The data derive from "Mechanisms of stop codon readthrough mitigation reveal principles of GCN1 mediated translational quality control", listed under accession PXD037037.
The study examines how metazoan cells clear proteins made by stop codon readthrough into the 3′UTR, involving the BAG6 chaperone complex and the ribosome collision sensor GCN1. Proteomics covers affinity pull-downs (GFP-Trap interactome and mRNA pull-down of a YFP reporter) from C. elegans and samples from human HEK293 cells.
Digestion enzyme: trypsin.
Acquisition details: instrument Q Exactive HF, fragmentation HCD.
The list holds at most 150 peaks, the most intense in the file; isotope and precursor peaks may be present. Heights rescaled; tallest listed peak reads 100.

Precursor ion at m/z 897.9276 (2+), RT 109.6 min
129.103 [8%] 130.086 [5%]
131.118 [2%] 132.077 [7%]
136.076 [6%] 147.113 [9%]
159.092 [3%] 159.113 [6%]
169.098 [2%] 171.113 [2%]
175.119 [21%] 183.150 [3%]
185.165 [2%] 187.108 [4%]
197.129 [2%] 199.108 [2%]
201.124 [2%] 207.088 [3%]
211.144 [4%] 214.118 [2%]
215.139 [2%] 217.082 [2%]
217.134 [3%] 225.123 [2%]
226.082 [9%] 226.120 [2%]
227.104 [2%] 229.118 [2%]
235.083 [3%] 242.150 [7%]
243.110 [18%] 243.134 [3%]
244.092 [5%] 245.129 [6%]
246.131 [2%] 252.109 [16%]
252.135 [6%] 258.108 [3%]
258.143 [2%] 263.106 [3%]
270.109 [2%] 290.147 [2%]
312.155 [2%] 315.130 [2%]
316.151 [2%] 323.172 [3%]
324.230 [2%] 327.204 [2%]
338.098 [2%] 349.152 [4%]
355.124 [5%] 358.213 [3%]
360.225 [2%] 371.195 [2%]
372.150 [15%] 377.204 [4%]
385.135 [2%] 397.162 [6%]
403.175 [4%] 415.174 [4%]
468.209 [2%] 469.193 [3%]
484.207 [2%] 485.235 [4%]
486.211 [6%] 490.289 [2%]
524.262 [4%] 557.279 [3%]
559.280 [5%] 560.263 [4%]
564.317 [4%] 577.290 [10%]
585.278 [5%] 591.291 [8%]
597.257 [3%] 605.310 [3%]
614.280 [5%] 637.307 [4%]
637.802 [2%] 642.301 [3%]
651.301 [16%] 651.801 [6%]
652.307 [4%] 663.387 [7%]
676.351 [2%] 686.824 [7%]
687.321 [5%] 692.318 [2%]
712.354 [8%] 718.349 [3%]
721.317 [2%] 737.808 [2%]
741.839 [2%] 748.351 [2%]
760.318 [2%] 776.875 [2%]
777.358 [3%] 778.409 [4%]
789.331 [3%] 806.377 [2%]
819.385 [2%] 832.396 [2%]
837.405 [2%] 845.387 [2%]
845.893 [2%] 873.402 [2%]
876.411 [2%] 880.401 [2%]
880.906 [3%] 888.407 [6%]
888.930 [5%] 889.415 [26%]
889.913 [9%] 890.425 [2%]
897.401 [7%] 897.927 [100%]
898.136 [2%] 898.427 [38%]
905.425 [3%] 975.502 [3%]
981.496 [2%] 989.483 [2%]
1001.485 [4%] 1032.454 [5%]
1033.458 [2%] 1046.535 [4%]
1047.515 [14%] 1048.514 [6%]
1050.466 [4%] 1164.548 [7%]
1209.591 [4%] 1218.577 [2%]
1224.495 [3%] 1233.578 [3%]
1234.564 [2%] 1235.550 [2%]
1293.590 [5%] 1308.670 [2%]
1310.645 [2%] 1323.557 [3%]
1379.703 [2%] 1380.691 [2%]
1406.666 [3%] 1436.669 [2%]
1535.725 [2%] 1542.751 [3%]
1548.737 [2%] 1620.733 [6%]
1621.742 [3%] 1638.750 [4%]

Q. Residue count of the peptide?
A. Residues: 14.

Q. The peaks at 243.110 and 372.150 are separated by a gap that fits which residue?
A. A difference of 129.040 is observed; it matches glutamate (E), residue mass 129.043.

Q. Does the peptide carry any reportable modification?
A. The answer is no.

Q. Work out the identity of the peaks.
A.
y1+	175.119
y2+	290.147
y4+	577.290
y5+	692.318
y7+	905.425
y9++	591.291
y11++	712.354
y12++	776.875
b2+	243.110
b3+	372.150
b4+	485.235
b5+	614.280
b8+	989.483
b10+	1218.577
b13+	1620.733
y4-H2O+	559.280
y4-NH3+	560.263
y6-NH3+	789.331
y7-NH3+	888.407
y8-NH3+	1001.485
y9-NH3+	1164.548
y10-NH3+	1293.590
y11-NH3+	1406.666
y12-NH3+	1535.725
y13-NH3++	832.396
b2-NH3+	226.082
b3-NH3+	355.124
b4-NH3+	468.209
b5-NH3+	597.257
b6-NH3+	760.318
b7-NH3+	873.402
precursor-H2O++	888.930
precursor-NH3++	889.415
precursor++	897.927
internal-VN	214.118
internal-EL-CO	215.139
internal-EL-H2O	225.123
internal-EL	243.134
internal-QE	258.108
internal-IVN	327.204
internal-QEL	371.195
internal-DMR	403.175
imm(Y)	136.076
precursor-NH3++ isotope	889.913
precursor++ isotope	898.427
b13+ isotope	1621.742

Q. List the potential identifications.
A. {"NQELEYIVNDMRDR": "99%"}

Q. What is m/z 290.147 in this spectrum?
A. The ion y2+ accounts for m/z 290.147: the last 2 residues (DR), charge 1+.

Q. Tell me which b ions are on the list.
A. b2, b3, b4, b5, b8, b10 and b13.